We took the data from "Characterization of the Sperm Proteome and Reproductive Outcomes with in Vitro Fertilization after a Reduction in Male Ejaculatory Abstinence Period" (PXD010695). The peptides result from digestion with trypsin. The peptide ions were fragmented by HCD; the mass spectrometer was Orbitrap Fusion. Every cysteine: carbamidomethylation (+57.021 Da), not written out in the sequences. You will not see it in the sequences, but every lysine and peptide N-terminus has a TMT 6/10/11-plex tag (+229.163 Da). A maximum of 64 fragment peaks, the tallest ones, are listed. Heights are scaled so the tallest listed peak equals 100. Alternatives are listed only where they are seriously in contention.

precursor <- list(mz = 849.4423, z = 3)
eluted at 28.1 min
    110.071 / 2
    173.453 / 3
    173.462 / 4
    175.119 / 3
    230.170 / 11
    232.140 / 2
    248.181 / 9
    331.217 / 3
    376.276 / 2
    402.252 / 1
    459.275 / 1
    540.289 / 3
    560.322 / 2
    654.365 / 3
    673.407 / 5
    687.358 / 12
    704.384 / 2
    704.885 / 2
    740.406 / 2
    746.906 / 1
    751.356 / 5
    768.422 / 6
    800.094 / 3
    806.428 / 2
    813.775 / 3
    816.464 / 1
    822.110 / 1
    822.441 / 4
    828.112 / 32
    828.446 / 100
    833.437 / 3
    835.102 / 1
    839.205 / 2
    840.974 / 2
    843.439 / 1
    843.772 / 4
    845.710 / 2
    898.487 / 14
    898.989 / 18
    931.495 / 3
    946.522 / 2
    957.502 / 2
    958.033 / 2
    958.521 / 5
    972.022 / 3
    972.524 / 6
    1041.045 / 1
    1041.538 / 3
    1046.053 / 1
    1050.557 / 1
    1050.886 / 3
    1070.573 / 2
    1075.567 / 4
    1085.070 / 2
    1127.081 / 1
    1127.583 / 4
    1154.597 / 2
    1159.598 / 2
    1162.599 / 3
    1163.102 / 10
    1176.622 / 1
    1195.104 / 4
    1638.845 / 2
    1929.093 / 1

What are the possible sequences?
TAGTICLETFKDFPQM[Oxidation]GR 99%

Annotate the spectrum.
175.12 [y1]; 230.17 [cleaved tag]; 232.14 [y2]; 331.22 [b1]; 402.25 [b2]; 459.28 [b3]; 540.29 [y5-CH4SO]; 560.32 [b4]; 673.41 [b5]; 687.36 [y6-CH4SO]; 751.36 [y6]; 828.11 [precursor-CH4SO^3]; 833.44 [b6]; 840.97 [b11^2]; 843.44 [precursor-H2O^3]; 843.77 [precursor-NH3^3]; 898.49 [b12^2]; 898.99 [b12^2 isotope]; 946.52 [b7]; 972.02 [b13^2]; 972.52 [b13^2 isotope]; 1075.57 [b8]; 1176.62 [b9]

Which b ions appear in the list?
b1, b2, b3, b4, b5, b6, b7, b8, b9, b11, b12 and b13.